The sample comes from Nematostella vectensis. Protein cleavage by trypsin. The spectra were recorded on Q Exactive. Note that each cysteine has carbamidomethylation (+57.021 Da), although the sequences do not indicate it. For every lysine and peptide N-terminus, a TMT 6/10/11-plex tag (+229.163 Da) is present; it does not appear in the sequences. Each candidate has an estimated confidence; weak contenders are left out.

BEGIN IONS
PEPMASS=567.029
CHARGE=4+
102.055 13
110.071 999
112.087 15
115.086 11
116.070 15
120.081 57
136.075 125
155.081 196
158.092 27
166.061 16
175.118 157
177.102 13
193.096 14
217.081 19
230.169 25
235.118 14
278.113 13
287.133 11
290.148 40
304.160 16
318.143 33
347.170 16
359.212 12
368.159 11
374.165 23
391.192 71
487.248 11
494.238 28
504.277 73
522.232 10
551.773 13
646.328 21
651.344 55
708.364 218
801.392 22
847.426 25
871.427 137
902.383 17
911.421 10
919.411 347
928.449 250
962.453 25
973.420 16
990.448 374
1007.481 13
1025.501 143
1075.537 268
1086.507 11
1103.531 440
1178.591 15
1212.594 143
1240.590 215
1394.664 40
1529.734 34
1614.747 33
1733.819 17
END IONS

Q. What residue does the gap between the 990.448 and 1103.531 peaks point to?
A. The difference is 113.083, which corresponds to leucine or isoleucine (L/I), residue mass 113.084.

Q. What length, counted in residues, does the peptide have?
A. The peptide has 17 residues.

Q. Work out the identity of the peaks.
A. y1 (175.118), y2 (304.160), y3 (391.192), y4 (504.277), y5 (651.344), y6 (708.364), y7 (871.427), y8 (928.449), y9 (1025.501), b1 (359.212), b5 (919.411), b6 (990.448), b7 (1103.531), b8 (1240.590), b10 (1394.664), b12 (1614.747), y1-NH3 (158.092), y2-NH3 (287.133), y3-NH3 (374.165), y4-NH3 (487.248), y8-NH3 (911.421), b5-NH3 (902.383), b6-NH3 (973.420), b7-NH3 (1086.507), a6 (962.453), a7 (1075.537), a8 (1212.594), int(PG) (155.081), int(SE) (217.081), int(HP) (235.118), int(GYG) (278.113), int(PGY) (318.143), int(YGF) (368.159), int(PGYGF) (522.232), Imm-E (102.055), Imm-H (110.071), Imm-R-NH3 (112.087), Imm-F (120.081), Imm-Y (136.075), intact tag (230.169)

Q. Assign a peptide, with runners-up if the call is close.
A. ERECDAIHPGYGFLSER
Confidence in the match: 99%

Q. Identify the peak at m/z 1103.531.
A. The peak at m/z 1103.531 comes from b7, that is, the first 7 residues (ERECDAI), charge 1+.

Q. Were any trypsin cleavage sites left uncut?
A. 1 left uncut: after R2.

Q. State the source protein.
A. Pyruvate carboxylase (NEMVEDRAFT_v1g178585, A7RIZ1), residues 121 to 137; it is shared, with other genes numbering 1.